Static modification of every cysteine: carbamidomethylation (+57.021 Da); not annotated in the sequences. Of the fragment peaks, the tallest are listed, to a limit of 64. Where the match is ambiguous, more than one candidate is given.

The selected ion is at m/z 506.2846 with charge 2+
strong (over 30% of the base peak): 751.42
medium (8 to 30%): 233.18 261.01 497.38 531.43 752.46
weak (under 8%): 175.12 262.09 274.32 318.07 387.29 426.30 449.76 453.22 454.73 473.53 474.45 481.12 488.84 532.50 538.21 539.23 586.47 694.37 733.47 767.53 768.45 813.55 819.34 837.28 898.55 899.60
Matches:
- LFGYGSIVR | confident, 99%
PTMs: none
Molecular formula: C48H74N12O12
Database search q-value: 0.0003
Residues the ladder does not order: I7-R9
Identified fragments: 387.29 = y3 | 474.45 = y4 | 531.43 = y5 | 694.37 = y6 | 751.42 = y7 | 898.55 = y8 | 449.76 = y8²⁺ | 261.01 = b2 | 318.07 = b3 | 481.12 = b4 | 233.18 = a2 | 453.22 = a4 | 497.38 = prec-H2O²⁺ | 532.50 = y5 iso1 | 752.46 = y7 iso1 | 899.60 = y8 iso1

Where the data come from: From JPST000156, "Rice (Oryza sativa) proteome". Source organism: Oryza sativa. Sample details: material: undifferentiated cultured cells; extract: tryptic digest. Protease: trypsin. Run on LTQ Orbitrap. The fragment scans are low resolution (about ±0.5 m/z).